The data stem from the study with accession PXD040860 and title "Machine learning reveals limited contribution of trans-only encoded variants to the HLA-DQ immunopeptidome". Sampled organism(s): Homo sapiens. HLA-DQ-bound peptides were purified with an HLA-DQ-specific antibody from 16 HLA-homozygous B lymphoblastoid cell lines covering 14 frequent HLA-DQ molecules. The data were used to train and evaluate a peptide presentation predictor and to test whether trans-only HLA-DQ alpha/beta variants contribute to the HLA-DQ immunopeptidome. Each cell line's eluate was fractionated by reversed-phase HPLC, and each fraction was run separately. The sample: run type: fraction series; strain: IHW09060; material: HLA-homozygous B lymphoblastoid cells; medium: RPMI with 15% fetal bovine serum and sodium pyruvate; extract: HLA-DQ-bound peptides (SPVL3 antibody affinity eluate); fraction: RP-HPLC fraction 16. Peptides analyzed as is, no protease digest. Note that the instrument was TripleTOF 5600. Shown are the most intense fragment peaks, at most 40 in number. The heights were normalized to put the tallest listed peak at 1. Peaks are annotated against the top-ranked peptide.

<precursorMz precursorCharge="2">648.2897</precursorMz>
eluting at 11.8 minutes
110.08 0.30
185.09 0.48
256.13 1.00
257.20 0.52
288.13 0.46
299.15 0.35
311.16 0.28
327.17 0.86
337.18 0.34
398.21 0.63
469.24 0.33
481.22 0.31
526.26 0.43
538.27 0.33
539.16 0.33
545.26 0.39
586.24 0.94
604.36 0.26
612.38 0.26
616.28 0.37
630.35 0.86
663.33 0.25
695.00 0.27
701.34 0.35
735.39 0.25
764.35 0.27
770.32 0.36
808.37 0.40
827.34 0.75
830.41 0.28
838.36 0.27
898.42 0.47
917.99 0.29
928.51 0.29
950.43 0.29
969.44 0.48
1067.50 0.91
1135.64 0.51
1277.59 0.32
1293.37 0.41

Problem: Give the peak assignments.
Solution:
b2	185.09
b3	256.13
y3	288.13
b4	327.17
b5	398.21
b6	469.24
b7	526.26
y7	586.24
y9	770.32
y10	827.34
y11	898.42
y12	969.44

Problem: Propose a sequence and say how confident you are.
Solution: (+42.01)-AAAAAAGPSPGSGPGD
Posterior probability: 99%

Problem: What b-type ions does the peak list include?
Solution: b2, b3, b4, b5, b6 and b7.